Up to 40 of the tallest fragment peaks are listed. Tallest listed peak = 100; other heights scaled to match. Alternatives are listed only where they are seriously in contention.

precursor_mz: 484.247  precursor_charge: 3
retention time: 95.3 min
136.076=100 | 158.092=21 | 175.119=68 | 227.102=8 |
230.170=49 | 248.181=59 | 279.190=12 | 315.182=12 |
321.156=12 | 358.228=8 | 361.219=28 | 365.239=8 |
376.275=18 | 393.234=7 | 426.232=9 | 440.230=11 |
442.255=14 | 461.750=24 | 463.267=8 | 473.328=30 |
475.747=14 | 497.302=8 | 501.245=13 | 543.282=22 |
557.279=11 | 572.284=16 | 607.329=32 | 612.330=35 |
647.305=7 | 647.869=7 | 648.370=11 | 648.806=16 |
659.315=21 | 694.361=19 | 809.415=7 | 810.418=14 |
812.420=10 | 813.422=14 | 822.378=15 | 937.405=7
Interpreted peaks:
imm. Y	136.08
y1-NH3	158.09
y1	175.12
tag ion	230.17
b4++	315.18
y2-NH3	321.16
b2	358.23
b6++	440.23
b7++	475.75
b3-NH3	497.30
y3	501.25
b8++	557.28
y4	572.28
b4-NH3	612.33
y5	659.32
y6	822.38
y7	937.41
Putative IDs: {"(tmt)-AGRDYSAYYR": 0.99}
Modified residues: a TMT 6/10/11-plex tag on the N-terminus
Formula: C62[13C]4H96N17[15N]O19
Theoretical neutral mass: 1449.7204 Da
Share of listed intensity explained: 52%
Bonds covered: 8 of 9
Protein match: Keratin, type I cytoskeletal 20 (KRT20, P35900)
Residues: 113-122
Protein's organism: Homo sapiens
Observed mass: 1449.719 Da

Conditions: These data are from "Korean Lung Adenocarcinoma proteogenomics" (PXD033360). This sample is of Homo sapiens origin. The sample: material: lung tissue; clinical group: never-smoker lung adenocarcinoma without EGFR or ALK alteration; extract: tryptic peptides, high-pH reversed-phase fraction, global proteome; fraction: 7. Proteins were digested with trypsin. Setup: Q Exactive, HCD.